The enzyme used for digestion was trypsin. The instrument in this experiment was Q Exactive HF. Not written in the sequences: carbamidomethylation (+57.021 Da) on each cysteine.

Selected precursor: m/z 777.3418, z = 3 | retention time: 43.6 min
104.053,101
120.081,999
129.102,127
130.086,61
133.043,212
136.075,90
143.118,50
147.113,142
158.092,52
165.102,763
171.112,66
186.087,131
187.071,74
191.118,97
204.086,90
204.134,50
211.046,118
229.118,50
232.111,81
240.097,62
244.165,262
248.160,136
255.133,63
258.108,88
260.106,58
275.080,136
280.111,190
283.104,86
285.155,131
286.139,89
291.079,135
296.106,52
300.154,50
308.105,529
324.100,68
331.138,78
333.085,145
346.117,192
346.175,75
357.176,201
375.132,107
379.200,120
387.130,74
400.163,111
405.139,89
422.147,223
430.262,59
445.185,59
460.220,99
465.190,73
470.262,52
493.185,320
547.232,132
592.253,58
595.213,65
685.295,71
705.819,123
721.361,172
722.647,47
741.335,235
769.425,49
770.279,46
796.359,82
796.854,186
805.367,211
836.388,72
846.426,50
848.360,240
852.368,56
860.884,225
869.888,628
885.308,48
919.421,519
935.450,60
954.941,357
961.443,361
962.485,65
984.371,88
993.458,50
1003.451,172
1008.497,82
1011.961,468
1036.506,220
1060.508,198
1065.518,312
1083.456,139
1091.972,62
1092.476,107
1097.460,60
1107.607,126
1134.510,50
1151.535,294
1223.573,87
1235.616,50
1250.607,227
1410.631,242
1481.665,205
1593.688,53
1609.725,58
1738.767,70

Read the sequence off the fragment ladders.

The precursor ion (m/z 777.3418, charge 3+) has a neutral mass of 2329.004 Da.

Take water plus a proton (19.018) as the start and read the y series from the C-terminus:
y1 147.113: +128.095 = K
y2 248.160: +101.047 = T
y3 379.200: +131.040 = M
y ion 721.361: +342.161 = a gap, perhaps R + W
y ion 836.388: +115.027 = D
y ion 935.450: +99.062 = V
y ion 1036.506: +101.056 = T
y ion 1151.535: +115.029 = D
y ion 1250.607: +99.072 = V
y ion 1410.631: +160.024 = C(+57.02)
y ion 1481.665: +71.034 = A
y ion 1609.725: +128.060 = Q
y ion 1738.767: +129.042 = E
From the final y ion to the full peptide (MH+): 591.24 = a gap of unknown composition

b series, N-terminal end first, starting from the mass of a proton (1.007):
b2 308.105: +307.098 = a gap, perhaps C(+57.02) + F
b3 422.147: +114.042 = N
b4 493.185: +71.038 = A
b5 592.253: +99.068 = V

Putting the steps together: [307.098]NAVEQACVDTVD[342.161]MTK. This is not a full sequence.

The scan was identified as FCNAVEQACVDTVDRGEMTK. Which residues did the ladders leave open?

FC(+57.02) weighs 307.099, for the gap of 307.098.
RGE weighs 342.165, for the gap of 342.161.
Calculated mass 2329.014 Da; observed 2329.004 Da.

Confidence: high
Peak labels:
147.11: y(1)
248.16: y(2)
379.20: y(3)
721.36: y(6)
836.39: y(7)
935.45: y(8)
1036.51: y(9)
1151.54: y(10)
1250.61: y(11)
1410.63: y(12)
705.82: y(12)++
1481.67: y(13)
741.34: y(13)++
1609.73: y(14)
805.37: y(14)++
1738.77: y(15)
869.89: y(15)++
919.42: y(16)++
954.94: y(17)++
1011.96: y(18)++
1091.97: y(19)++
308.11: b(2)
422.15: b(3)
493.19: b(4)
592.25: b(5)
129.10: y(1)-H2O
130.09: y(1)-NH3
1134.51: y(10)-NH3
796.36: y(14)-H2O++
796.85: y(14)-NH3++
860.88: y(15)-H2O++
1003.45: y(18)-NH3++
1083.46: b(19)-H2O++
280.11: a(2)
465.19: a(4)
143.12: AV-CO internal
158.09: NA-CO internal
171.11: AV internal
186.09: NA internal
187.07: GE internal
229.12: VE internal
232.11: CV-CO internal
240.10: EQ-H2O internal
258.11: EQ internal
260.11: CV internal
275.08: CN internal
285.16: NAV internal
300.15: AVE internal
346.12: CNA internal
357.18: VEQ internal
375.13: CVD internal
445.19: CNAV internal
104.05: imm M
120.08: imm F
133.04: imm C(cam)
1092.48: y(19)++ M+1